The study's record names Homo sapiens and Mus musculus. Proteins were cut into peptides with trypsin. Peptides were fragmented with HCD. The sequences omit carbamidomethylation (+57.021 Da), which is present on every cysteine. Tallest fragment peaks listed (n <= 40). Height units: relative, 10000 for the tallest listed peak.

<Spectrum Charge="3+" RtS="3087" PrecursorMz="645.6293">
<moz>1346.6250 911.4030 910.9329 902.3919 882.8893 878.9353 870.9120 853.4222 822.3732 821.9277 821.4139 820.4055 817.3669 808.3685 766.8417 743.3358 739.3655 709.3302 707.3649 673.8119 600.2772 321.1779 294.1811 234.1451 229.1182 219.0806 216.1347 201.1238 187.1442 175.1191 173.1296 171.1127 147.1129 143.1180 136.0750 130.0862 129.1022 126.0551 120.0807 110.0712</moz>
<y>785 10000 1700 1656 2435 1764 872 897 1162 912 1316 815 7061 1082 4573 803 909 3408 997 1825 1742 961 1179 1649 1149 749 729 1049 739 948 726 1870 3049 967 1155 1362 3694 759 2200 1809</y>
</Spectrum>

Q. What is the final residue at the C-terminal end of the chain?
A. The residue is lysine (K).

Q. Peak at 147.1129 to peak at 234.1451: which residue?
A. The peaks are 87.0322 apart, matching serine (S) with residue mass 87.0320.

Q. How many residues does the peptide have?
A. 19 amino acid residues.

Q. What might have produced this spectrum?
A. LGMTDAFGGRADFSGMSSK (99%)

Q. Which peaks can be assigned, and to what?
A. 147.1129 (y1 +K) | 234.1451 (y2 +S) | 321.1779 (y3 +S) | 743.3358 (y7) | 600.2772 (y12++) | 1346.6250 (y13 +F) | 673.8119 (y13++) | 709.3302 (y14++ +A) | 766.8417 (y15++ +D) | 817.3669 (y16++ +T) | 882.8893 (y17++ +M) | 911.4030 (y18++ +G) | 171.1127 (b2 +LG) | 129.1022 (y1-H2O) | 130.0862 (y1-NH3) | 216.1347 (y2-H2O) | 808.3685 (y16-H2O++) | 902.3919 (y18-H2O++) | 143.1180 (a2) | 219.0806 (internal-MS) | 120.0807 (F immonium)

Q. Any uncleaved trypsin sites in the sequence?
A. Uncut after R10; total 1.

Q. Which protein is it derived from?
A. Serpin B6 (Serpinb6, Q60854, Mus musculus), residues 291 to 309; number of other genes with the same peptide: 1.

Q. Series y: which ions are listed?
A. y1, y2, y3, y7, y12, y13, y14, y15, y16, y17 and y18.

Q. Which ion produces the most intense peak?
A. That peak, m/z 911.4030, is y18++: the last 18 residues (GMTDAFGGRADFSGMSSK), charge 2+.